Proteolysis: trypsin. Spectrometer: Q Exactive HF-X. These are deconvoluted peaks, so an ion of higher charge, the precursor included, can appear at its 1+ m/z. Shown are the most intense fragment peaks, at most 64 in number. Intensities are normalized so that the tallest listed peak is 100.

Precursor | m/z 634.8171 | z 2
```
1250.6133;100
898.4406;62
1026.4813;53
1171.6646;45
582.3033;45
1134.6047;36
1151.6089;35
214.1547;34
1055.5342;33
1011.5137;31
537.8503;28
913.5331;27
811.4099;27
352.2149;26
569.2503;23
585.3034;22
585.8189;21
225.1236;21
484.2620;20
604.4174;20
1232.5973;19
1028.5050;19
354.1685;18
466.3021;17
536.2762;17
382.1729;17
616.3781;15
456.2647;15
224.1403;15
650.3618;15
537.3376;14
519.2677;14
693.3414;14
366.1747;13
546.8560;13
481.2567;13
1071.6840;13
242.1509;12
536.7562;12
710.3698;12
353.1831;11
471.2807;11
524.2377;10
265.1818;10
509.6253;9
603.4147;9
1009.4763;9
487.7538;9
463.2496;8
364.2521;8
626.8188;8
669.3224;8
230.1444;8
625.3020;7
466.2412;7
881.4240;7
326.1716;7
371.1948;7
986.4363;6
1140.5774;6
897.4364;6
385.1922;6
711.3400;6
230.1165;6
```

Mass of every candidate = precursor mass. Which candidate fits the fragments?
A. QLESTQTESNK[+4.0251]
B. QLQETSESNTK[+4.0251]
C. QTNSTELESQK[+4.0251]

Candidate A, QLESTQTESNK[+4.0251].

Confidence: 99%
Peak assignments:
y(8): 898.44
y(5): 582.30
a(2): 214.15
y(7): 811.41
y(3): 352.21
b(2)-NH3: 225.12
b(3)-NH3: 354.17
b(2)-H2O: 224.14
y(6)-NH3: 693.34
y(4): 481.26
b(2): 242.15
y(6): 710.37
b(3)-H2O: 353.18
y(2): 265.18
y(9)-H2O: 1009.48
y(4)-H2O: 463.25
b(6)-H2O: 669.32
y(8)-NH3: 881.42
b(3): 371.19
b(9)-H2O: 986.44
y(10): 1140.58